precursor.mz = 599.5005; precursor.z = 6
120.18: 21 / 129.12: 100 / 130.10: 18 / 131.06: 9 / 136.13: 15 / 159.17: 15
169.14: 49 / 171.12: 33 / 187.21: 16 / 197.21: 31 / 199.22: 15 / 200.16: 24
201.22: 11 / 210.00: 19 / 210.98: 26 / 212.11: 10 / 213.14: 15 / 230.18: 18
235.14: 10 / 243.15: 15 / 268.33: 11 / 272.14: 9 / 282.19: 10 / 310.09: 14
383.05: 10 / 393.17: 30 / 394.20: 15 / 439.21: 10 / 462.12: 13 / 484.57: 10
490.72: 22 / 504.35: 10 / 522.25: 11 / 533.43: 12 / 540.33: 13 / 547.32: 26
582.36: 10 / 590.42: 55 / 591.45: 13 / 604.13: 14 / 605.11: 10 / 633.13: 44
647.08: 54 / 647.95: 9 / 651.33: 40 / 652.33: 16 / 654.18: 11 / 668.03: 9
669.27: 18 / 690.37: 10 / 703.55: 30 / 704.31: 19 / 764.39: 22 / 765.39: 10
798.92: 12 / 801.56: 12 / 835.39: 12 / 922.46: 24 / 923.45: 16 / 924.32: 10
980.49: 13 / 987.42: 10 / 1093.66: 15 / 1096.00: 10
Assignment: AKPALEDLRQGLLPVLESFKVSFLSALEEYTK [0.90]
PTMs: none
Elemental formula: C166H267N39O49
Matched intensity: 43%
Protein: Apolipoprotein A-I (APOA1, P02647)
Organism: Homo sapiens
Observed mass: 3590.959 Da
Peaks accounted for: imm F (120.18), y1-H2O (129.12), imm Y (136.13), b2 (200.16), y2-H2O (230.18), y3-H2O (393.17), y4-H2O (522.25), y4 (540.33), b11++ (590.42), b12++ (647.08), y5-H2O (651.33), y5-H2O iso1 (652.33), y5 (669.27), b13++ (703.55), y6-H2O (764.39), y6-H2O iso1 (765.39), b15++ (801.56), y7-H2O (835.39), b17++ or y8-H2O (922.46)

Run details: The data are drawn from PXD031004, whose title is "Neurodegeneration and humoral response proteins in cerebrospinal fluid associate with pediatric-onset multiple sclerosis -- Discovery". The biological material was derived from Homo sapiens. Sample conditions: material: cerebrospinal fluid; time: first demyelinating attack. Proteolytic enzyme: trypsin. Spectra were acquired on Orbitrap Fusion. MS2 resolution: low (0.5 m/z tolerance).